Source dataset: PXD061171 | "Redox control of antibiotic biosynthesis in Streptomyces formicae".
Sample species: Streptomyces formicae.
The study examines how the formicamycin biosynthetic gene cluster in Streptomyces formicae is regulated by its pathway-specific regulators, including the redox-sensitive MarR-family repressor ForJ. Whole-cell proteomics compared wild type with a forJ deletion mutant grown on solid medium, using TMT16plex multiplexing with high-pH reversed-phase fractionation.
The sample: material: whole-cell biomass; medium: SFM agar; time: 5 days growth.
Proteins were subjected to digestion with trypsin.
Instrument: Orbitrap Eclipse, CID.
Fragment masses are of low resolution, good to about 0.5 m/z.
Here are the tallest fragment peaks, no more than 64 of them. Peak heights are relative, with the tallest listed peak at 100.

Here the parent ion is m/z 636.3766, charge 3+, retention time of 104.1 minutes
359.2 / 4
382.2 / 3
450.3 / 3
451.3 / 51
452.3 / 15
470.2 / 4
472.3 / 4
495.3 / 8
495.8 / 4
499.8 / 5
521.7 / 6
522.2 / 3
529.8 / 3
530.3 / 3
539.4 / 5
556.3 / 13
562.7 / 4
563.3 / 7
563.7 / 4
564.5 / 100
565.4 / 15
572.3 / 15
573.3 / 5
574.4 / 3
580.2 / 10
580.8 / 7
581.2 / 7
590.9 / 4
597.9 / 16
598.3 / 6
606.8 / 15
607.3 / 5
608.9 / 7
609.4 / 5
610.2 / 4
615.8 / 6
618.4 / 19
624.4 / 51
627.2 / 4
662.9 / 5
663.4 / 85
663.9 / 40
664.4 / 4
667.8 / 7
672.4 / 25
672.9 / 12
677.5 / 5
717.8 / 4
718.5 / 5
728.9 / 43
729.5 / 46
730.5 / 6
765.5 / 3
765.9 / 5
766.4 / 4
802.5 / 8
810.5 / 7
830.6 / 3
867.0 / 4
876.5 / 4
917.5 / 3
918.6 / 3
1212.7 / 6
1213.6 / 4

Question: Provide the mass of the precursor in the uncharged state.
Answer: 1906.108 Da [(m/z − 1.00728) × 3].

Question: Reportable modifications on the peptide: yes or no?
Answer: Yes, the peptide bears a TMTpro tag on the N-terminus and a TMTpro tag on K12.

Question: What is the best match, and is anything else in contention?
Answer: (+304.21)-TDGLGFFTSILK(+304.21) (confidence 99%)

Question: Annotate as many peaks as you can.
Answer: {"y1+": 451.3, "y2+": 564.5, "y3+": 677.5, "y7++": 580.2, "y8++": 608.9, "b8++": 572.3, "b9++": 615.8, "b10++": 672.4, "b11++": 728.9, "b9-H2O++": 606.8, "b10-H2O++ or a4+": 663.4, "y1+ M+1": 452.3, "y2+ M+1": 565.4}

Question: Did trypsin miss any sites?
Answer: No missed sites.

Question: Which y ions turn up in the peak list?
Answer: y1, y2, y3, y7 and y8.